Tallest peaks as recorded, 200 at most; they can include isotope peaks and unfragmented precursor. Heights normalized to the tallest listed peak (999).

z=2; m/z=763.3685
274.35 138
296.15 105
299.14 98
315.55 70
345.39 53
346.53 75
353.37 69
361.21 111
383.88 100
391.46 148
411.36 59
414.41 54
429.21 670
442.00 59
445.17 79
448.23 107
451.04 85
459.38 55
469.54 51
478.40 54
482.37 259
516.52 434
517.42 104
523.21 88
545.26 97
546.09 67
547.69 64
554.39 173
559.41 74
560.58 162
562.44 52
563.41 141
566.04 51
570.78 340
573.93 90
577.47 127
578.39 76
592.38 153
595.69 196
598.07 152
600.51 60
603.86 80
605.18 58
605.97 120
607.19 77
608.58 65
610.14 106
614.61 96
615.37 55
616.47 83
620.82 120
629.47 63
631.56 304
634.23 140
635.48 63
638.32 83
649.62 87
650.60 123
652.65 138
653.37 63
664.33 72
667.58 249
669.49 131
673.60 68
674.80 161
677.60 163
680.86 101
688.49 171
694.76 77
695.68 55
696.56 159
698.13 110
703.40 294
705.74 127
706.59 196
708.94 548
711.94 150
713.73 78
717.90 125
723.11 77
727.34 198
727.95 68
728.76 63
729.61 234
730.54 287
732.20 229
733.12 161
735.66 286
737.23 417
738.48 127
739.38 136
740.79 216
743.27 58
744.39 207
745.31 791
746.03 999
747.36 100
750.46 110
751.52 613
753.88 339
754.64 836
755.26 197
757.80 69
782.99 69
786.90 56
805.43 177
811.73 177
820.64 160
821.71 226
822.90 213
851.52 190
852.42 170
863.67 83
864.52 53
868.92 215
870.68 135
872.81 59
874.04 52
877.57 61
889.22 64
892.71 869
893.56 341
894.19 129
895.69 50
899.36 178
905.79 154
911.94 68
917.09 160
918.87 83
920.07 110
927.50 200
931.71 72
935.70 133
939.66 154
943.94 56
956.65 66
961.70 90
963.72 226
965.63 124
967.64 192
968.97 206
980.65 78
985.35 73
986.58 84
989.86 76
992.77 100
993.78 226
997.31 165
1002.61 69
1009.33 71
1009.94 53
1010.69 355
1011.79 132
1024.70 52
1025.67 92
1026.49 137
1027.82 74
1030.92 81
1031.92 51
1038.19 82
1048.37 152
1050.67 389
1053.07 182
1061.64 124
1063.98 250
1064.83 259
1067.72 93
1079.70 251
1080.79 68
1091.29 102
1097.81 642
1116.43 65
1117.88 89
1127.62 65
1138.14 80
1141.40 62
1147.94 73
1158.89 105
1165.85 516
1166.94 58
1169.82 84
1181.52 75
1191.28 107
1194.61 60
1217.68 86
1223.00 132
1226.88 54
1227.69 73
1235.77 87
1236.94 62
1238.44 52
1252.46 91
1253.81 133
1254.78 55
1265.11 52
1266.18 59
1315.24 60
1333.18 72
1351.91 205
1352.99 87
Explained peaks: y2 at 274.35 | y5 at 559.41 | y6 at 706.59 | y7 at 821.71 | y8 at 892.71 | y9 at 963.72 | y10 at 1050.67 | y11 at 1165.85 | b4 at 361.21 | b6 at 563.41 | b9 at 820.64 | b10 at 967.64 | b14 at 1351.91 | b7-H2O at 616.47 | p-H2O²⁺ at 754.64 | y8 M+1 at 893.56 | y11 M+1 at 1166.94 | b14 M+1 at 1352.99
Interpretation: GFGVDSAADFDAVVR
Confidence in the match: firm, 99%
Modifications: none; Precursor mass error: +1.0 ppm; Matched intensity: 16%; Cleavages seen: 9 of 14; Protein match: TauD/TfdA-like domain-containing protein (SELMODRAFT_131940, D8RCF9); Location: 64-78; Neutral mass: 1524.722 Da

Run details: The sample analysed here came from Selaginella moellendorffii. Sample details: run type: fraction series; material: green tissue; extract: native protein extract, size exclusion chromatography; fraction: SEC fraction 40. Digestion was done with trypsin. Instrument: Orbitrap Fusion Lumos. Fragment m/z values are accurate only to about 0.5.